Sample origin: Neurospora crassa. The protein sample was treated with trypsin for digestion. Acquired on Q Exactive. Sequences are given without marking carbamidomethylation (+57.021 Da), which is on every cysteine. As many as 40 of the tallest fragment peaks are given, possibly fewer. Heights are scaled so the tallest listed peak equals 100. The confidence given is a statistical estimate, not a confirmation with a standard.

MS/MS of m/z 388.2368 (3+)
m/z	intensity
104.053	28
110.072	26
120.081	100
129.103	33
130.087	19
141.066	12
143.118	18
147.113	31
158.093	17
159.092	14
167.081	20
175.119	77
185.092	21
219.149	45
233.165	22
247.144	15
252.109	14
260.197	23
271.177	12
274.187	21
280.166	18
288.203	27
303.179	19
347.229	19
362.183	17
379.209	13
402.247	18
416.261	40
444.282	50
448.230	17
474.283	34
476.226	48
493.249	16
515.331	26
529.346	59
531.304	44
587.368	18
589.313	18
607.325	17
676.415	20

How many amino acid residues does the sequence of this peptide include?
Length: 10 residues.

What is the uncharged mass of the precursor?
Subtract 1.00728 from the m/z and multiply the result by 3: 1161.689 Da.

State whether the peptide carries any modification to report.
No.

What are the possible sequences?
* QIHNLIPSLK (0.99)

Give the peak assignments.
y1 (147.113); y2 (260.197); y3 (347.229); y4 (444.282); b3 (379.209); b4 (493.249); y1-H2O (129.103); y1-NH3 (130.087); b3-NH3 (362.183); b4-NH3 (476.226); b5-NH3 (589.313); imm. H (110.072)

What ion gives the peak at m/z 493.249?
The peak at m/z 493.249 is assigned to b4, which represents the first 4 residues (QIHN), charge 1+.

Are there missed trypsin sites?
Count: 0.

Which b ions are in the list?
b3 and b4.